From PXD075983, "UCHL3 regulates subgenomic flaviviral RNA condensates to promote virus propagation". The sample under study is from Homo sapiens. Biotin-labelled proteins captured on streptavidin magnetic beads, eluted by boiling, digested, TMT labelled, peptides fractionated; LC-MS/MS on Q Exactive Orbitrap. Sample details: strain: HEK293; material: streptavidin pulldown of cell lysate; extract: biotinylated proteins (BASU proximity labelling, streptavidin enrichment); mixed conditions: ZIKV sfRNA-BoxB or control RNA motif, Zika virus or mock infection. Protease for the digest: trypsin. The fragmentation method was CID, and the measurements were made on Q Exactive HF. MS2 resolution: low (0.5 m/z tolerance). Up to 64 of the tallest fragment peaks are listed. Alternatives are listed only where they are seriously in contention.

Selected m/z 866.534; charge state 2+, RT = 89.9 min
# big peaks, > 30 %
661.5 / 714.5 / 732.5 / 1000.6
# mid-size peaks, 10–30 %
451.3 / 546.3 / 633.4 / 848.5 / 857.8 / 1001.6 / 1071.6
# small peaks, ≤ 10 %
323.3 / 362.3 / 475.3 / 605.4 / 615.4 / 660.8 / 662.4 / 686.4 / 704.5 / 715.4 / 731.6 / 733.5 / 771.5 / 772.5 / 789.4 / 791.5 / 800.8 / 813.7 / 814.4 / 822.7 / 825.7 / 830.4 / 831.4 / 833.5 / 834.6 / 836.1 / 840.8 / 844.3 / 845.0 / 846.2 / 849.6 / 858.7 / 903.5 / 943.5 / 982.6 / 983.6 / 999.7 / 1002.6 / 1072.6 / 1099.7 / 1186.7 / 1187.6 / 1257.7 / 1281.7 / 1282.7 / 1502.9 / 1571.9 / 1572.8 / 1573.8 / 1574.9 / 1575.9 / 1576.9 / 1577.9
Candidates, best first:
1) [TMTpro]-GIASVPNQPLK[TMTpro], 0.99
Mods: a TMTpro tag on the N-terminus and a TMTpro tag on K11
Elemental formula: C66[13C]14H136N16[15N]4O21
Theoretical neutral mass: 1731.0540 Da
Bond coverage: 9 of 10
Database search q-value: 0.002
Source protein: Probable ATP-dependent RNA helicase DDX20 (DDX20, Q9UHI6)
Residues: 463-473
Protein's organism: Homo sapiens
Termini: one end was not made by the enzyme
Order not fixed by the main ion series: P9-L10
Interpreted peaks: 362.3 b1 | 451.3 y1 | 475.3 b2 | 546.3 b3 | 605.4 a4 | 615.4 b4-H2O | 633.4 b4 | 661.5 y3 | 662.4 y3 isotope | 704.5 a5 | 714.5 b5-H2O | 715.4 b5-H2O isotope | 732.5 b5 | 733.5 b5 isotope | 771.5 y4-H2O | 772.5 y4-NH3 | 789.4 y4 | 857.8 p-H2O^2+ | 903.5 y5 | 943.5 b7 | 982.6 y6-H2O | 983.6 y6-NH3 | 1000.6 y6 | 1001.6 y6 isotope | 1071.6 b8 | 1072.6 b8 isotope | 1099.7 y7 | 1186.7 y8 | 1187.6 y8 isotope | 1257.7 y9 | 1281.7 b10 | 1282.7 b10 isotope